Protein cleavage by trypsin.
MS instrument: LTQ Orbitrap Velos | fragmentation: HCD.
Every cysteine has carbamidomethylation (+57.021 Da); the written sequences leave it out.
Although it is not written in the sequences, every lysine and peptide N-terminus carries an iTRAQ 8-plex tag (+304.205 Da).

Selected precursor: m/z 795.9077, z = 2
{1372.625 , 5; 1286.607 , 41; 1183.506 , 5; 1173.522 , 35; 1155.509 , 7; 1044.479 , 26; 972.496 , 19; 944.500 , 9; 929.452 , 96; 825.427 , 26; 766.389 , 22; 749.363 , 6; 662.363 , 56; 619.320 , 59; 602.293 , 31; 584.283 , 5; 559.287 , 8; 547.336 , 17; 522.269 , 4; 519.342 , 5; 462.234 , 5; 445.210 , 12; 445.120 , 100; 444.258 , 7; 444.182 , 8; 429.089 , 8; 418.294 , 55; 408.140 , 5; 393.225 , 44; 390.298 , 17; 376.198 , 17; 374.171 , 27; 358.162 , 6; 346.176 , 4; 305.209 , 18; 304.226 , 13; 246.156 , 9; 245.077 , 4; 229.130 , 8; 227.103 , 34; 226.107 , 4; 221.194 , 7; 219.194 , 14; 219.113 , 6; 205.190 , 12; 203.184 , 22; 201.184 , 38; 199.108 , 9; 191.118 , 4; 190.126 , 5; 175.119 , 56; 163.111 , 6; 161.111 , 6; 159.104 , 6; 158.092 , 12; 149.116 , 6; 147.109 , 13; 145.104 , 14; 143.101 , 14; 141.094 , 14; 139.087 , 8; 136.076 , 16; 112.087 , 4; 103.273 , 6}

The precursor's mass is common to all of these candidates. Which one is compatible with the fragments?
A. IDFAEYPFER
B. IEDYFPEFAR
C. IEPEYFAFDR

The peptide is IEDYFPEFAR (B). Looking at matched b and y ions, we get 3 for A, 14 for B and 5 for C.

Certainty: near certain
Marked peaks: y7 (929.452), y5 (619.320), b3 (662.363), y1 (175.119), b1 (418.294), y3 (393.225), y9 (1173.522), internal PE (227.103), y5-NH3 (602.293), internal FPE (374.171), y8 (1044.479), b4 (825.427), y6 (766.389), b5 (972.496), intact tag (305.209), b2 (547.336), y3-NH3 (376.198), a1 (390.298), immonium Y (136.076), y1-NH3 (158.092), internal PEFA (445.210), internal PE-CO (199.108), y2 (246.156), a5 (944.500), y2-NH3 (229.130), y9-H2O (1155.509), internal FA (219.113), y6-NH3 (749.363), internal EDY (408.140), a2 (519.342), y4 (522.269), immonium R-NH3 (112.087), internal FA-CO (191.118), internal ED (245.077)